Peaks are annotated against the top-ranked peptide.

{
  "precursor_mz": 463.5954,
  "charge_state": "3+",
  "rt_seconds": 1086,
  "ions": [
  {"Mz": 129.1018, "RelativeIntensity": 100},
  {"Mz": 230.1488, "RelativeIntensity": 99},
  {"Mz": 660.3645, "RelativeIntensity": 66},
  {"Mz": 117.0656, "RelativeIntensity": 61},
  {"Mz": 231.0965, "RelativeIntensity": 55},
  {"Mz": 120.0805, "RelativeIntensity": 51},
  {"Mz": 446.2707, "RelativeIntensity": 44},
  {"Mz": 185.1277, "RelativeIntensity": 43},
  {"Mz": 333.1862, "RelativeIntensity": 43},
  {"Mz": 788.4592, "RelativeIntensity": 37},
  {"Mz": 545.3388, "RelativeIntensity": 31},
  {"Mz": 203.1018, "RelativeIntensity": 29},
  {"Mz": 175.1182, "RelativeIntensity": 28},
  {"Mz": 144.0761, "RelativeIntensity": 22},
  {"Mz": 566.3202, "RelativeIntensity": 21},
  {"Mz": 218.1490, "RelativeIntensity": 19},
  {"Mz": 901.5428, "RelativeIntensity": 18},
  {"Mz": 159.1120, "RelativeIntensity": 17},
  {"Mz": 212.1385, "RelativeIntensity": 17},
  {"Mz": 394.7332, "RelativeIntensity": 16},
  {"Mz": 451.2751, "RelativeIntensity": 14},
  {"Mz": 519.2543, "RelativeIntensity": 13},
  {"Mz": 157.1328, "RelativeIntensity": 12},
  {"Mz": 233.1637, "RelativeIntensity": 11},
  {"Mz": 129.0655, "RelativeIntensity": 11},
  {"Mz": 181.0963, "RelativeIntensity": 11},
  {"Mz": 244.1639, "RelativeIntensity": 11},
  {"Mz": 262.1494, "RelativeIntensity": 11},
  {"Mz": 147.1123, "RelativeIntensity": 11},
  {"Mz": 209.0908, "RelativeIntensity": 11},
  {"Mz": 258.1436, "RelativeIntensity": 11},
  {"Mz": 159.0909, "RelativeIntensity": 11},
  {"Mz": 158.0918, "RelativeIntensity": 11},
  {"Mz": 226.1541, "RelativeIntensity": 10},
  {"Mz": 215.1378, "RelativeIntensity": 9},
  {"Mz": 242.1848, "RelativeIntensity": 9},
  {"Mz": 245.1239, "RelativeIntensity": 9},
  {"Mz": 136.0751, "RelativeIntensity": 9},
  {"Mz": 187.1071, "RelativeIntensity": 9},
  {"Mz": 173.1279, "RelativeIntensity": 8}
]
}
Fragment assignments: 175.1182 (y1 +R), 262.1494 (y2 +S), 333.1862 (y3 +A), 446.2707 (y4 +L), 545.3388 (y5 +V), 660.3645 (y6 +D), 788.4592 (y7 +K), 394.7332 (y7²⁺), 901.5428 (y8 +I), 451.2751 (y8²⁺), 566.3202 (y10²⁺ +TE), 258.1436 (b2 +[Carbamidomethyl]-SL), 158.0918 (y1-NH3), 245.1239 (y2-NH3), 117.0656 (a1), 230.1488 (a2), 157.1328 (int. LA-CO), 185.1277 (int. LA), 203.1018 (int. TE-CO), 215.1378 (int. LT), 231.0965 (int. TE), 242.1848 (int. IK)
Call: [Carbamidomethyl]-SLTEIKDVLASR
Posterior probability: 65%
Other contenders: something else, 35%

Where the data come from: Protein digestion was performed with trypsin. The measurements used Q Exactive HF as the mass spectrometer and HCD for fragmentation.